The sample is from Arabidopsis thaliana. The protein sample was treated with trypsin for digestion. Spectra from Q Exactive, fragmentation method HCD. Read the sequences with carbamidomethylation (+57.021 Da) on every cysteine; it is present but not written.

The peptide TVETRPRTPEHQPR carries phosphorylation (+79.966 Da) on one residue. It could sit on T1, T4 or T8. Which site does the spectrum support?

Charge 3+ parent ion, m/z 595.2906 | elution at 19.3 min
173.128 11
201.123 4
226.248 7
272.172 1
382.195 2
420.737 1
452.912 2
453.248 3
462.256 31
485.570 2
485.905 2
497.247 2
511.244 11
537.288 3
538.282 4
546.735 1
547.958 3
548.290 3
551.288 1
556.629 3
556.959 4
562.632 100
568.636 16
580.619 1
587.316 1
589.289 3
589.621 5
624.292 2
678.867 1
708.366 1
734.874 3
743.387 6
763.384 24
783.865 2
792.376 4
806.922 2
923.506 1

The site that agrees with b7++ at 420.737 and b5 at 587.316 is T8 and not T4. Agreement with b2 at 201.123, b7++ at 420.737 and y12++ at 792.376 is found for T8 but not for T1. The peptide is TVETRPRT[+79.9663]PEHQPR, with the modification on T8.

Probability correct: 99%
Ion assignments:
mz,ion
562.632,prec-H3PO4+++
462.256,b8-H3PO4++
763.384,y6
173.128,a2
511.244,b8++
743.387,y12-H3PO4++
589.621,prec-NH3+++
792.376,y12++
201.123,b2
589.289,prec-H2O+++
537.288,y4
382.195,y6++
624.292,b10++
783.865,y12-NH3++
485.905,y11+++ iso1
485.570,y11+++
420.737,b7++
272.172,y2
587.316,b5
923.506,b8-H3PO4
678.867,y11-H3PO4++